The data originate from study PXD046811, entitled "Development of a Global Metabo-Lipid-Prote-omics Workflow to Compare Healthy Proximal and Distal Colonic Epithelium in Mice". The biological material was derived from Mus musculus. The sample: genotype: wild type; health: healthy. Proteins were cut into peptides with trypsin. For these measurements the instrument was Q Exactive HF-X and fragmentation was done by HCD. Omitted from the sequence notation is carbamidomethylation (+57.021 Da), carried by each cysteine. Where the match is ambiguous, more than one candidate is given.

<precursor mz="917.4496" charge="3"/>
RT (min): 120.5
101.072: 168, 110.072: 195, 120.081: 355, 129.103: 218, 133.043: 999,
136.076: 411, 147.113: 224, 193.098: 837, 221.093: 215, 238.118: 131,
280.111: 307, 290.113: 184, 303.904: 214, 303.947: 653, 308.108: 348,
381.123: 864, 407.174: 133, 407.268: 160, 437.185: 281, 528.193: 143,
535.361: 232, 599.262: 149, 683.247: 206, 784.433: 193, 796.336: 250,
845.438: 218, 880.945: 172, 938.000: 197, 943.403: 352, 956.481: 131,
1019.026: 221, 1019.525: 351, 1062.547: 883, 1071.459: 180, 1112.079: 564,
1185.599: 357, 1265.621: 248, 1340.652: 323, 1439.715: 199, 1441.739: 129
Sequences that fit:
  GYCFVSYLAHLVGDQDQFDKFLK, probability 0.99
Monoisotopic mass: 2749.3210 Da; Error: +2.2 ppm; Backbone bonds with an ion: 12 of 22; Protein match: Aminopeptidase B (Rnpep, Q8VCT3); Position in protein: 417-439; Measured neutral mass: 2749.327 Da
Fragment ions:
101.072: 168 <imm(Q)>, 110.072: 195 <imm(H)>, 120.081: 355 <imm(F)>, 129.103: 218 <y1-H2O+>, 133.043: 999 <imm(C(cam))>,
136.076: 411 <imm(Y)>, 147.113: 224 <y1+>, 193.098: 837 <a2+>, 221.093: 215 <b2+>, 238.118: 131 <unknown>,
280.111: 307 <int. CF-CO>, 290.113: 184 <unknown>, 303.904: 214 <unknown>, 303.947: 653 <unknown>, 308.108: 348 <int. CF>,
381.123: 864 <b3+>, 407.174: 133 <int. CFV>, 407.268: 160 <y3+>, 437.185: 281 <unknown>, 528.193: 143 <b4+>,
535.361: 232 <y4+>, 599.262: 149 <unknown>, 683.247: 206 <unknown>, 784.433: 193 <unknown>, 796.336: 250 <unknown>,
845.438: 218 <y14++>, 880.945: 172 <y15++>, 938.000: 197 <unknown>, 943.403: 352 <unknown>, 956.481: 131 <unknown>,
1019.026: 221 <y17++>, 1019.525: 351 <y17++ isotope>, 1062.547: 883 <y18++>, 1071.459: 180 <unknown>, 1112.079: 564 <y19++>,
1185.599: 357 <y20++>, 1265.621: 248 <y21++>, 1340.652: 323 <y11+>, 1439.715: 199 <y12+>, 1441.739: 129 <unknown>